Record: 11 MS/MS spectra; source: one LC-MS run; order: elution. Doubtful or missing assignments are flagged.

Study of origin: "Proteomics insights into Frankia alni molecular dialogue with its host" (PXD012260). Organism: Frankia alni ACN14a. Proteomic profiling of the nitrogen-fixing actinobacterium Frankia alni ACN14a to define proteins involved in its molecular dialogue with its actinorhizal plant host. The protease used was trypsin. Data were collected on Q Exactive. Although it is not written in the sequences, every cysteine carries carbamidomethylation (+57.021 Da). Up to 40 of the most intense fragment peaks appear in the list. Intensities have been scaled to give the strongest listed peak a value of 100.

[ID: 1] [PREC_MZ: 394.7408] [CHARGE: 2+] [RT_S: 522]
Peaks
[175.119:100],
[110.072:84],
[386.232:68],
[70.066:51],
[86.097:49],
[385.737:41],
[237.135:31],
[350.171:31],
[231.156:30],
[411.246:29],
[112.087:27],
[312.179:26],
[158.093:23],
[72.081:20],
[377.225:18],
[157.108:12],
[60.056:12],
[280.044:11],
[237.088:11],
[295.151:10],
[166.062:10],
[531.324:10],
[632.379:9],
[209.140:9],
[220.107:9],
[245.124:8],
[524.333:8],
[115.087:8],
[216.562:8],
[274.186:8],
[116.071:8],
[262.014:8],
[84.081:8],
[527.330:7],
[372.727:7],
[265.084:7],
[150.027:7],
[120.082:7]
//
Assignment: RVTGISR
ID confidence: outside chance, 30%
Lower-ranked matches: RTGIVSR, outside chance, 25%
Neutral mass: 787.467 Da
Annotation (first sequence): 72.081 imm(V) | 86.097 imm(L/I) | 112.087 imm(R-17) | 157.108 y1-18 | 158.093 y1-17 | 175.119 y1 | 245.124 y2-17 | 385.737 precursor-18(2+) | 386.232 precursor-17(2+) | 527.330 b5 | 632.379 y6

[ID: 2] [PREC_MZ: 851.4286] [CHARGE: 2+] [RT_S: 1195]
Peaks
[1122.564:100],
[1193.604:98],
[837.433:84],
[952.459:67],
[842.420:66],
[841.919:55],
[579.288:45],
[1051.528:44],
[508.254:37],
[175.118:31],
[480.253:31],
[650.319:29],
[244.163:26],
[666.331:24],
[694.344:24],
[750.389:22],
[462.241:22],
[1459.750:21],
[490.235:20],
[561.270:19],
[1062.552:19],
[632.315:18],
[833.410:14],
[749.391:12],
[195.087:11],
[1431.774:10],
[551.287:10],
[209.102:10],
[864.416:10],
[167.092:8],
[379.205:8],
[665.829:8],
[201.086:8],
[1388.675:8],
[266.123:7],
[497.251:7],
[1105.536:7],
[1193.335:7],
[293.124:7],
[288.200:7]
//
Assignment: no reliable match
Neutral mass: 1700.843 Da

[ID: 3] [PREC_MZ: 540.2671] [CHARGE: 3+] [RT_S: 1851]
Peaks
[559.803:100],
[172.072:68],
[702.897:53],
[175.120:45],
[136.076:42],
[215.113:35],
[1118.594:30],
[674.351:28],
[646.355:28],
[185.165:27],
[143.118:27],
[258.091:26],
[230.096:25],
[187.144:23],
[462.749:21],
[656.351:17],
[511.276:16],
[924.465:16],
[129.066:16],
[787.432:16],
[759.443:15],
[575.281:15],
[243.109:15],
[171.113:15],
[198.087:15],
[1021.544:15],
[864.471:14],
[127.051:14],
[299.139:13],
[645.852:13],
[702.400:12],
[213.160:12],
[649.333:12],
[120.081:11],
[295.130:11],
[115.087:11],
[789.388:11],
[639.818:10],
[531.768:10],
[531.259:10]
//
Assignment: no confident match
Neutral mass: 1617.779 Da

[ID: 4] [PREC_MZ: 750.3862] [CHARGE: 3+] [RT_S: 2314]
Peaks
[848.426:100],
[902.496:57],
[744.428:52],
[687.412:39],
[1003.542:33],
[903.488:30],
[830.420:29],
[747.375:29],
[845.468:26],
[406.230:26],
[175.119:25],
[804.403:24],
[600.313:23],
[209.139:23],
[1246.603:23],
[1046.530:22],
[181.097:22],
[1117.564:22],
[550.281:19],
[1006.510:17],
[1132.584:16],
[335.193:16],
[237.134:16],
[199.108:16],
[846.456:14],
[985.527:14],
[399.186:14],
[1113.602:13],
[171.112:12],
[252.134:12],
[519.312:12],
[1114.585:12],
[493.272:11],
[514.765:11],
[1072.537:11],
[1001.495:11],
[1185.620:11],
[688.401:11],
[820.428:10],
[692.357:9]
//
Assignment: no reliable match
Neutral mass: 2248.137 Da

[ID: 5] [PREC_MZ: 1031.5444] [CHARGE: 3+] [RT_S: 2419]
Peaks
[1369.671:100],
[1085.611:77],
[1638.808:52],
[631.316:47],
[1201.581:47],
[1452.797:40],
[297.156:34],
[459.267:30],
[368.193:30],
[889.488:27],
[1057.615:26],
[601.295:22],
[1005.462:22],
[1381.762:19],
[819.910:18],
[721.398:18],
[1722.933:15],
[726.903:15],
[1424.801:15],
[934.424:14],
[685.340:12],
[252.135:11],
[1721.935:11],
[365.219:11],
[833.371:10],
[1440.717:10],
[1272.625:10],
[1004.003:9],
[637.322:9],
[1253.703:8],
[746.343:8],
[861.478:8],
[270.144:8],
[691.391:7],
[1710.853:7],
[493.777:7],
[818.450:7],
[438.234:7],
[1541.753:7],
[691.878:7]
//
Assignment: unassigned
Neutral mass: 3091.611 Da

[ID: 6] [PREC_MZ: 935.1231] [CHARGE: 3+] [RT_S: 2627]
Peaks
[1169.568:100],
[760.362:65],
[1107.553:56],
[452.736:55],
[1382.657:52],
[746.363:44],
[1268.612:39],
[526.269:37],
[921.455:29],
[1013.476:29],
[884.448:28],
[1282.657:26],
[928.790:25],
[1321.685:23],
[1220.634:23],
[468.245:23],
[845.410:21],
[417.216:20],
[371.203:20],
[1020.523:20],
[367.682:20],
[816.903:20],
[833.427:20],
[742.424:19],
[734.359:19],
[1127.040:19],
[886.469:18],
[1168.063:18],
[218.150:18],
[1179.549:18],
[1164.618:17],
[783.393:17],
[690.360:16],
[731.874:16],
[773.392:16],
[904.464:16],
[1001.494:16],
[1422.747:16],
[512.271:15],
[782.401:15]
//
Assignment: unidentified
Neutral mass: 2802.347 Da

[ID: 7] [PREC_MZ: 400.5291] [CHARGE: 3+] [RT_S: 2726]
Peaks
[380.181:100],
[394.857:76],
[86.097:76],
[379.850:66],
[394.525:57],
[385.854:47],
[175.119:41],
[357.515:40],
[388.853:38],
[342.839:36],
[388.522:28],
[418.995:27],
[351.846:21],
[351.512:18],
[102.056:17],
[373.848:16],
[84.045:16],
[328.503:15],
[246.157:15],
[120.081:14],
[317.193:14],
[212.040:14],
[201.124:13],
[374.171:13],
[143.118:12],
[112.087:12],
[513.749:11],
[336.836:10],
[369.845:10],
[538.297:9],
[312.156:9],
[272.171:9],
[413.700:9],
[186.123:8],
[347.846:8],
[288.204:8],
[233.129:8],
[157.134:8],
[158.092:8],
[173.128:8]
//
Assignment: no peptide assigned
Neutral mass: 1198.565 Da

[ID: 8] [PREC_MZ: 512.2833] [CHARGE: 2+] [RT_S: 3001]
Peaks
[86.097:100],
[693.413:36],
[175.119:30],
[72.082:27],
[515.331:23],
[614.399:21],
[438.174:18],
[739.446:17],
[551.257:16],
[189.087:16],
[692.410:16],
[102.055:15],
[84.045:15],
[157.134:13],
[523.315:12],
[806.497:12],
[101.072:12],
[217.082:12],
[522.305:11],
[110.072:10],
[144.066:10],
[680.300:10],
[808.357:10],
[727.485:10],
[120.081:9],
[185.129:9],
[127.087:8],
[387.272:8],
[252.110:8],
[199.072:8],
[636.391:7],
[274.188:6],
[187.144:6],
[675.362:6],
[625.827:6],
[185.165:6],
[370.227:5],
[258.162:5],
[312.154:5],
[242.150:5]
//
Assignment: VAGKTGTAYR
ID confidence: outside chance, 15%
Lower-ranked matches: QLM(ox)IALYR, outside chance, 15%
Neutral mass: 1022.552 Da
Annotation (first sequence): 72.082 imm(V) | 175.119 y1

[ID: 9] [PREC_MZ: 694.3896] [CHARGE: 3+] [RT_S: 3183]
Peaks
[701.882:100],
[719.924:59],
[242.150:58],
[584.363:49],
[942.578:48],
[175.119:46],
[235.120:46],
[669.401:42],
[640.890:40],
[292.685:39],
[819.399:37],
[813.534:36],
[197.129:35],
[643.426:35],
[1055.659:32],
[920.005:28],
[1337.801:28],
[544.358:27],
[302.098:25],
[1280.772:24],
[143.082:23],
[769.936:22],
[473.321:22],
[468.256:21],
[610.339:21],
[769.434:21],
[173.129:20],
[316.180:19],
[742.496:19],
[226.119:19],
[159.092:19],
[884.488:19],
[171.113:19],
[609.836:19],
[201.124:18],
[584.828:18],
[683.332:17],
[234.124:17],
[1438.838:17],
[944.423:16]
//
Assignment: no peptide assigned
Neutral mass: 2080.147 Da

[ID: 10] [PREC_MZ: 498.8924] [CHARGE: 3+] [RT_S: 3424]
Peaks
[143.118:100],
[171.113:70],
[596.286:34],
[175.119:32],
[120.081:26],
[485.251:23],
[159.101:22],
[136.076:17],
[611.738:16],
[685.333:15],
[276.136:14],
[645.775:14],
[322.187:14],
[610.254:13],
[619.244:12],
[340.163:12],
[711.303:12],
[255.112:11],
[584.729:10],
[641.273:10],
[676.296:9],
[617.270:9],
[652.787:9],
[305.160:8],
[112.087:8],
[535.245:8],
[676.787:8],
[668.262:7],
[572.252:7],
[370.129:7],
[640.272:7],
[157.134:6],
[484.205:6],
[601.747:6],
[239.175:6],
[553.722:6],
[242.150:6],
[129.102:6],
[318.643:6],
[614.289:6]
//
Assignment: no reliable match
Neutral mass: 1493.655 Da

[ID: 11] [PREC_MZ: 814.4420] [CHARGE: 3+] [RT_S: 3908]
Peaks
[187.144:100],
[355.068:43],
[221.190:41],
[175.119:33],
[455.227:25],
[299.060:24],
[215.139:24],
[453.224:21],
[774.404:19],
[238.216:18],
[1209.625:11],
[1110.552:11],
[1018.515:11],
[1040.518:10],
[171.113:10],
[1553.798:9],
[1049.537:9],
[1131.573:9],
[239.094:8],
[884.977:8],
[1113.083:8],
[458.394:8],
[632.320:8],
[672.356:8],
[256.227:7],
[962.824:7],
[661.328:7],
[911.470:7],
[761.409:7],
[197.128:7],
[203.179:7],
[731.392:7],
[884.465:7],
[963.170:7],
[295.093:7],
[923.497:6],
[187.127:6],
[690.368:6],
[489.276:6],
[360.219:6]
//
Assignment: no confident match
Neutral mass: 2440.304 Da